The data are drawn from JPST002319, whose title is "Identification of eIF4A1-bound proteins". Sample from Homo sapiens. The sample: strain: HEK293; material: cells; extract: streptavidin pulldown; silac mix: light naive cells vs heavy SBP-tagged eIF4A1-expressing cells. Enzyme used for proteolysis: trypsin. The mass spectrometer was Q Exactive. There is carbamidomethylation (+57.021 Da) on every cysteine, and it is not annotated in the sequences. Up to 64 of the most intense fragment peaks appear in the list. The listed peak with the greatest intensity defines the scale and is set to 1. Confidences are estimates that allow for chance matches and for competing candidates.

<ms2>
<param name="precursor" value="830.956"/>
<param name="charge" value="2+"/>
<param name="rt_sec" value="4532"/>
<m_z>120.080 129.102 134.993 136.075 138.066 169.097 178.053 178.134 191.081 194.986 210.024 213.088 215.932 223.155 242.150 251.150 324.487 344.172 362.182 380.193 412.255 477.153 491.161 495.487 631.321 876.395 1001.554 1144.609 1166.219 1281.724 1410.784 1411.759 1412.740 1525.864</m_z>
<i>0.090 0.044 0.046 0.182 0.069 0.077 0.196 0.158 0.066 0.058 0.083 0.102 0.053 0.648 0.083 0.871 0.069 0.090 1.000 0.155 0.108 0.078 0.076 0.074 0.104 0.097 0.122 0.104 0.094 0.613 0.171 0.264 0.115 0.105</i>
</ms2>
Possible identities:
1. HLEPALAFQLELNR(+10) 60%
2. other 40%
Fragment annotation:
m/z 362.18: b3-H2O+
m/z 251.15: b2+
m/z 223.16: a2+
m/z 1281.72: y11+
m/z 380.19: b3+
m/z 412.26: y3+
m/z 120.08: Imm-F
m/z 242.15: internal-QL
m/z 169.10: internal-PA